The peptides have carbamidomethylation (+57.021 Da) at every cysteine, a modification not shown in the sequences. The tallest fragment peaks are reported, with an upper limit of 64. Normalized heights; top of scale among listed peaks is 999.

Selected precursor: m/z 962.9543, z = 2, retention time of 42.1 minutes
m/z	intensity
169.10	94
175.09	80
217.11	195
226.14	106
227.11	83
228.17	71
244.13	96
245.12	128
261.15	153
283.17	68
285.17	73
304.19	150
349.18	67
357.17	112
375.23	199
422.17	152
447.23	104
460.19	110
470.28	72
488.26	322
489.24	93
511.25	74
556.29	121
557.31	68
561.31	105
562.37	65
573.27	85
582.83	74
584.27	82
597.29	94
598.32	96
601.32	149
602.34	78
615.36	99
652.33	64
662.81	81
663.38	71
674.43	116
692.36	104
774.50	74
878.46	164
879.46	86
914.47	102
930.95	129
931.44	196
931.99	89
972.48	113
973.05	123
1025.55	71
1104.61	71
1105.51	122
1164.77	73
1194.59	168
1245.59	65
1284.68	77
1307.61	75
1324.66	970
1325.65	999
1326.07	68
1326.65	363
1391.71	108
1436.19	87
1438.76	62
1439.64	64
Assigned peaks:
* 261.15 = y3
* 447.23 = y5
* 561.31 = y6
* 692.36 = y7
* 878.46 = y8
* 1025.55 = y9
* 1324.66 = y12
* 662.81 = y12^2
* 245.12 = b2
* 488.26 = b4
* 601.32 = b5
* 244.13 = y3-17
* 674.43 = y7-18
* 1307.61 = y12-17
* 357.17 = b3-17
* 470.28 = b4-18
* 584.27 = b5-17
* 217.11 = a2
* 460.19 = a4
* 573.27 = a5
* 489.24 = b4 iso1
* 602.34 = b5 iso1
* 879.46 = y8 iso1
* 1325.65 = y12 iso1
Possible sequences:
* IMENLPSDFWMNSVGGK, very high
Mods: none; Calculated monoisotopic mass: 1923.8859 Da; Precursor mass error: +4.2 ppm; Intensity explained: 52%; Bonds covered: 9 of 16; Protein: Uncharacterized protein (Nmar_0699, A9A4A6); Protein positions: 29-45; Order taken from the database: I1-M2, E3-N4, P6-D8, S13-V14, G15-K17

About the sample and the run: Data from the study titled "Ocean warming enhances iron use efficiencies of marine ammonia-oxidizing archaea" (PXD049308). Taxon: Nitrosopumilus maritimus SCM1. The sample: strain: SCM1; material: whole cells; medium: trace metal clean medium with 1 mM ammonia. Digestion enzyme: trypsin. The instrument in this experiment was Orbitrap Fusion. The fragment scans are low resolution (about ±0.5 m/z).